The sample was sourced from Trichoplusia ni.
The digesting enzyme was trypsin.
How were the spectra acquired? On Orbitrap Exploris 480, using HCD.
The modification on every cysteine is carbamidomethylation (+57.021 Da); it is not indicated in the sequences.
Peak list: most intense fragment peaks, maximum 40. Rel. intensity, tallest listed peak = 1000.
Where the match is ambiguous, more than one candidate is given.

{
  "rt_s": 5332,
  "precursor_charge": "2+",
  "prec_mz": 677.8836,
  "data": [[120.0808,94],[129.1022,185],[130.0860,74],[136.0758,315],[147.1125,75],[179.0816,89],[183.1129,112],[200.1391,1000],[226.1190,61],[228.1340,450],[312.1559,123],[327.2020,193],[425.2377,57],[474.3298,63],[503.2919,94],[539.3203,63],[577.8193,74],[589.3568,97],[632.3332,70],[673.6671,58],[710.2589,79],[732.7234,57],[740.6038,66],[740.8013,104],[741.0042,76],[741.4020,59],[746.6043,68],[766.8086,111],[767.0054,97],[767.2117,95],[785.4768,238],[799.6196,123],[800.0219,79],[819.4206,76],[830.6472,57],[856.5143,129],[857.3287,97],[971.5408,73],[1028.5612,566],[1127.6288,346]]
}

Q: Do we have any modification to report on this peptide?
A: Nope.

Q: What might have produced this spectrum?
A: NLVGDAPVDLLTK
Confidence in the match: confident, 99%

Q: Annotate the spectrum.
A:
y1: 147.1125
y4: 474.3298
y5: 589.3568
y7: 785.4768
y8: 856.5143
y9: 971.5408
y10: 1028.5612
y11: 1127.6288
b2: 228.1340
b3: 327.2020
y1-18: 129.1022
y1-17: 130.0860
a2: 200.1391
internal PVD: 312.1559
internal PVDL: 425.2377

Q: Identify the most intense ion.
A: It is a2 at m/z 200.1391: the first 2 residues (NL), charge 1+, minus CO.

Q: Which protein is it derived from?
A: F-actin monooxygenase (LOC113503945, A0A7E5WP12), residues 1568 to 1580.